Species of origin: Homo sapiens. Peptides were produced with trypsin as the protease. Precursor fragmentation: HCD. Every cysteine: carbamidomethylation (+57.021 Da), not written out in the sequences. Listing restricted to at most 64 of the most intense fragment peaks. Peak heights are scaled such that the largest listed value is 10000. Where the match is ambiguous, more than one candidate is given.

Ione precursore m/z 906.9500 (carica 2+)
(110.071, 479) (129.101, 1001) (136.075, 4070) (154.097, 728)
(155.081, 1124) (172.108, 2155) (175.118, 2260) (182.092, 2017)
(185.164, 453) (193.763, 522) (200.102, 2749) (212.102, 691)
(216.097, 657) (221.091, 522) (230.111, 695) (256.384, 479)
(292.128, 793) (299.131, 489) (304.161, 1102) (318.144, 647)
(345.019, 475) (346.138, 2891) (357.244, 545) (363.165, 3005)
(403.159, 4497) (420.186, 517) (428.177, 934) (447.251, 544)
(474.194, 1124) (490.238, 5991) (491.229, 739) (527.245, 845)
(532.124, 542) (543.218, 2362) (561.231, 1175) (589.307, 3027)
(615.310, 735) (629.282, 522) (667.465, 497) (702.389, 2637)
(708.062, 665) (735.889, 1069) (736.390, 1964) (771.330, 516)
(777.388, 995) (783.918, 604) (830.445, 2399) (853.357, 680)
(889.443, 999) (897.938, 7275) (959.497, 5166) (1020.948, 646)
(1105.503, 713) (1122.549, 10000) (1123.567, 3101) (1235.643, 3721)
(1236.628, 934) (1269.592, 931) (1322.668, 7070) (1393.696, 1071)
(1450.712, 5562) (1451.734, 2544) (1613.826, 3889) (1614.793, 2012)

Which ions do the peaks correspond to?
175.118 → y1 +R
304.161 → y2 +E
490.238 → y3 +W
589.307 → y4 +V
702.389 → y5 +L
830.445 → y6 +Q
959.497 → y7 +E
1122.549 → y8 +Y
1235.643 → y9 +L
1322.668 → y10 +S
1393.696 → y11 +A
1450.712 → y12 +G
200.102 → b2 +QA
363.165 → b3 +Y
420.186 → b4 +G
491.229 → b5 +A
182.092 → b2-H2O
346.138 → b3-NH3
403.159 → b4-NH3
474.194 → b5-NH3
561.231 → b6-NH3
172.108 → a2
897.938 → precursor-H2O++
216.097 → GAS internal
221.091 → YG internal
292.128 → AYG internal
136.075 → Y immonium

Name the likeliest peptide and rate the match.
QAYGASLYEQLVWER
Confidence in the match: very high